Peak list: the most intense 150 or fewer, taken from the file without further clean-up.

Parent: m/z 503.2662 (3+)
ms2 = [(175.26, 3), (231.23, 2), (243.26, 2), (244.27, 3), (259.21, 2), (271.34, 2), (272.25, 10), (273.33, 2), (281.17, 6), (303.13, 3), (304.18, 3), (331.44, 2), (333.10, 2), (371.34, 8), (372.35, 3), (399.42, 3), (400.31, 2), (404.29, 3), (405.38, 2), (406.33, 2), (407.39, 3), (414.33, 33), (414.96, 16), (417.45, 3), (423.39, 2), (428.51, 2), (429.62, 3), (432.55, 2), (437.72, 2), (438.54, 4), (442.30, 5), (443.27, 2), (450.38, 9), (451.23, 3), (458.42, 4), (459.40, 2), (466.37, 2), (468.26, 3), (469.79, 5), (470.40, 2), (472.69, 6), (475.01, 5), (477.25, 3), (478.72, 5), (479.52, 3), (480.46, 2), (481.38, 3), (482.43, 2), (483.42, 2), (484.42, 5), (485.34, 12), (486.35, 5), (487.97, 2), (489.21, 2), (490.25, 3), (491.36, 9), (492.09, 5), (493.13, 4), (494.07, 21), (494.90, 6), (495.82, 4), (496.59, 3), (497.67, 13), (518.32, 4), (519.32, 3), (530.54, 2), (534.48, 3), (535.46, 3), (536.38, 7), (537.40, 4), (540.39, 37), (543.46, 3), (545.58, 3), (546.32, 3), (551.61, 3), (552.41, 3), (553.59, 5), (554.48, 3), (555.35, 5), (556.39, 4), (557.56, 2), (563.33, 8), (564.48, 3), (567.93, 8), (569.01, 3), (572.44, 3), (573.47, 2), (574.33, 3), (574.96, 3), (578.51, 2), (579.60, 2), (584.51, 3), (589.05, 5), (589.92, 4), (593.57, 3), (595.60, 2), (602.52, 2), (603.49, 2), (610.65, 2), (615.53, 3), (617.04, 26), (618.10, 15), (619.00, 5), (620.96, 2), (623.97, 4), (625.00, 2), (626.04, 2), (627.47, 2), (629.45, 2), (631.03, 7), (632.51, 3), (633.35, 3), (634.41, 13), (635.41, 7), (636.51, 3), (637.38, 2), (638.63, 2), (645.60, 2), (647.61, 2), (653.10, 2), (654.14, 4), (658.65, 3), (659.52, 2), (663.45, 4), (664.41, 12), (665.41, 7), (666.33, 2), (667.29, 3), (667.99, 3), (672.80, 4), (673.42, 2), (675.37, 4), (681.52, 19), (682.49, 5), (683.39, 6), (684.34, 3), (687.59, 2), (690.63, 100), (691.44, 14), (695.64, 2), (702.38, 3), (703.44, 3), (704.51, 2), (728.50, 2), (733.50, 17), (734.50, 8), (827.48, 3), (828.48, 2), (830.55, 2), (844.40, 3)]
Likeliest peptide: KFFEEYKEFLK, probability 99%
Modifications: none
Molecular formula: C75H106N14O19
Precursor error: +0.6 ppm
Share of listed intensity explained: 27%
Bonds covered: 6 of 10
Peak labels: 407.39: y3, 536.38: y4, 664.41: y5, 414.33: y6^2, 617.04: y9^2, 690.63: y10^2, 844.40: b6, 681.52: b10^2 or b5, 497.67: p-H2O^3

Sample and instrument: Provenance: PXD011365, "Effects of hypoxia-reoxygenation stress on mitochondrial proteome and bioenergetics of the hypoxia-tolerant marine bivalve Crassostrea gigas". Material from Magallana gigas was analysed. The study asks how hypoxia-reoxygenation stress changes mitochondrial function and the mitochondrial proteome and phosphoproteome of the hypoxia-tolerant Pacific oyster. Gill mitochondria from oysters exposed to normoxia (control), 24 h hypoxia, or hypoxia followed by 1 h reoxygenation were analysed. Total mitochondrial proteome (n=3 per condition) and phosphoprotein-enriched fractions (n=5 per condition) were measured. Experimental condition: material: gill mitochondria; extract: phosphoprotein-enriched mitochondrial proteins. Digestion protease: trypsin. Fragment m/z values are accurate only to about 0.5.